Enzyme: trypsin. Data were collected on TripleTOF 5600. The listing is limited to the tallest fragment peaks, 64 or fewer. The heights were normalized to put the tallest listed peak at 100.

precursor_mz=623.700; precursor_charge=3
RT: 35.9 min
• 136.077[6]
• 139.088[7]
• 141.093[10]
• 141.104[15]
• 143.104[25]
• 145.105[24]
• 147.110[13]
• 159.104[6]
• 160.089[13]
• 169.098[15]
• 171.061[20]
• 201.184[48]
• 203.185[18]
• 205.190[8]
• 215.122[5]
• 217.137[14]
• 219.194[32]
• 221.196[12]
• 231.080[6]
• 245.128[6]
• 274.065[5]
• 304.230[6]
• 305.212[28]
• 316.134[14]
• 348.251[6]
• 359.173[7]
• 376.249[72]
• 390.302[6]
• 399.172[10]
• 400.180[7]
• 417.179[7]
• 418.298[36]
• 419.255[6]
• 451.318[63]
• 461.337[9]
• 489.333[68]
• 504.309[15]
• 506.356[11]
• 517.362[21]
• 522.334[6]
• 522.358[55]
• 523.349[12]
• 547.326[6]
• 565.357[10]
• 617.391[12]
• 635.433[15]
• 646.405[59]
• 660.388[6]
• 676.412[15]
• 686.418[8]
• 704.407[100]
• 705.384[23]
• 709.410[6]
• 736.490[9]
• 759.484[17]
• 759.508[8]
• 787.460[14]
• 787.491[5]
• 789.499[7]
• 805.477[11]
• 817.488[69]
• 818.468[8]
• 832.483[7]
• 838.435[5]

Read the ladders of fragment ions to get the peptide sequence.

With a charge of 3+, the precursor at m/z 623.700 amounts to 1868.078 Da as a neutral molecule.

We read the y series from the C-terminus, starting from water plus a proton (19.018):
y1 451.318: +432.300 = K(+304.21)
y3 709.410: +258.092 = possibly E + E
y4 838.435: +129.025 = E
Going from the last y ion to the whole peptide (MH+): 1030.65 = an unread stretch

b ladder (N-terminus first), start = proton (1.007):
b1 376.249: +375.242 = A with the terminal +304.21
b2 504.309: +128.060 = Q
b3 617.391: +113.082 = L/I
b5 805.477: +188.086 = tentatively S + T, order unknown

From b 805.477, y 838.435 and the neutral mass: 226.18 = possibly L/I + L/I

These singly charged ions give only part of the sequence: (itraq8)-AQL<188.086><226.18>E<258.092>K(itraq8). Leu and Ile weigh the same, so both are written L.

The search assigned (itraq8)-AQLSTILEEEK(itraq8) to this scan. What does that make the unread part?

188.086: ST, 188.080 by calculation
226.18: IL, 226.168 by calculation
258.092: EE, 258.085 by calculation
Whole peptide: calculated 1868.072 Da, measured 1868.078.

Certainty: 0.99
Ions assigned: 451.318 (y1) | 709.410 (y3) | 838.435 (y4) | 376.249 (b1) | 504.309 (b2) | 617.391 (b3) | 805.477 (b5) | 686.418 (b4-18) | 787.460 (b5-18) | 348.251 (a1) | 305.212 (tag ion)